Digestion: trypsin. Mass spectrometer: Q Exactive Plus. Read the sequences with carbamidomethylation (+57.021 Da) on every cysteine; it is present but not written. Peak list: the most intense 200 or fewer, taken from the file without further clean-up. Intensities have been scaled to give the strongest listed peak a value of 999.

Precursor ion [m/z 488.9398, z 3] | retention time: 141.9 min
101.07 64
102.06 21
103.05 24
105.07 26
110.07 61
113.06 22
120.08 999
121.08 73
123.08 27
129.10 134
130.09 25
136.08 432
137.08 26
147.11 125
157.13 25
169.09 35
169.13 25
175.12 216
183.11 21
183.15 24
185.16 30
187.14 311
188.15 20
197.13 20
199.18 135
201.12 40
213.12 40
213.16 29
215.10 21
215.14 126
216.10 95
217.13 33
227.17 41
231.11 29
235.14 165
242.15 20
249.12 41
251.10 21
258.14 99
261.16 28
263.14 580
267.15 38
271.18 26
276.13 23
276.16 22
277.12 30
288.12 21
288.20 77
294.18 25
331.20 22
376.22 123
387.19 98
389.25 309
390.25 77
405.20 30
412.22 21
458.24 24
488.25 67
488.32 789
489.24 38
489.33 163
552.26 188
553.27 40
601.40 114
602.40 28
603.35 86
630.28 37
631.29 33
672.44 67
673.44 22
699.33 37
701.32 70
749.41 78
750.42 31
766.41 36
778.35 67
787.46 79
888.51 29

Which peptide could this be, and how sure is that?
TLSQFTDALVTIR
Assignment confidence: near certain
Not ruled out: none in contention

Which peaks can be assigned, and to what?
120.08 is imm. F | 187.14 is a2 | 389.25 is y3 | 175.12 is y1 | 215.14 is b2 | 601.40 is y5 | 787.46 is y7 | 390.25 is y3 13C | 288.20 is y2 | 121.08 is imm. F 13C | 672.44 is y6 | 101.07 is imm. Q | 888.51 is y8 | 602.40 is y5 13C | 271.18 is y2-NH3 | 673.44 is y6 13C | 412.22 is b4-H2O | 288.12 is internal TDA | 197.13 is b2-H2O | 188.15 is a2 13C